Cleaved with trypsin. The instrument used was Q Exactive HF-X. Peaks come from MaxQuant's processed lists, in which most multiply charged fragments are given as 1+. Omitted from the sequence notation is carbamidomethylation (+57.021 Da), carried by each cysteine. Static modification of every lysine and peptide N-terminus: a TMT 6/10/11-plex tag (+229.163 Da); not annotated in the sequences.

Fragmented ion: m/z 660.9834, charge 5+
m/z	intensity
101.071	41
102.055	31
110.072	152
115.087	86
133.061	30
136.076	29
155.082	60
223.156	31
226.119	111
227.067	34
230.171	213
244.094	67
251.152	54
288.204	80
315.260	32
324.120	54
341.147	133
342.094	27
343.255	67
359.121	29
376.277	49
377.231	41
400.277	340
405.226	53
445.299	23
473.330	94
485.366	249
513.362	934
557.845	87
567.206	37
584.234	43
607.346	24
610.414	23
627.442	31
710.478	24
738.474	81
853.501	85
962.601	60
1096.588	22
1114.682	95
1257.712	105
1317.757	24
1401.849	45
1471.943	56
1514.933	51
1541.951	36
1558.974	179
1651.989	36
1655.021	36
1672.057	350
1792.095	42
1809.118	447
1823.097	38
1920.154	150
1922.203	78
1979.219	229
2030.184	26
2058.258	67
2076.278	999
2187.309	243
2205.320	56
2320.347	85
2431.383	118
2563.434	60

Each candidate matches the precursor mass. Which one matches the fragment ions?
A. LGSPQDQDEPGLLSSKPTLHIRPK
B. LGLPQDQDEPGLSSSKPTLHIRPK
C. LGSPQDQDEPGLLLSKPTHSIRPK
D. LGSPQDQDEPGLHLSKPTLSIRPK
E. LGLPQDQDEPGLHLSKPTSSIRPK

LGLPQDQDEPGLHLSKPTSSIRPK, labeled E.

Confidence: 0.99
Fragment annotation: [(2076.278, "y15"), (513.362, "b3"), (1809.118, "y12"), (1672.057, "y11"), (400.277, "b2"), (485.366, "a3"), (2187.309, "y16-H2O"), (1979.219, "y14"), (230.171, "tag ion"), (1558.974, "y10"), (110.072, "immonium H"), (341.147, "internal-PQD"), (2431.383, "y18-NH3"), (226.119, "internal-PQ"), (1114.682, "y8"), (473.330, "y2"), (557.845, "y8++"), (853.501, "b6"), (2320.347, "y17"), (738.474, "b5"), (1922.203, "y13"), (343.255, "b1"), (244.094, "internal-QD"), (2058.258, "y15-H2O"), (155.082, "internal-PG"), (2563.434, "y19"), (1471.943, "y9"), (2205.320, "y16"), (251.152, "internal-LH"), (405.226, "internal-PGLH"), (376.277, "y1"), (584.234, "internal-PQDQD"), (1792.095, "y12-NH3"), (101.071, "immonium Q"), (1541.951, "y10-NH3"), (1655.021, "y11-NH3"), (315.260, "a1"), (102.055, "immonium E"), (223.156, "internal-LH-CO"), (359.121, "internal-DQD"), (710.478, "a5"), (610.414, "b4"), (445.299, "internal-SK"), (1096.588, "b8")]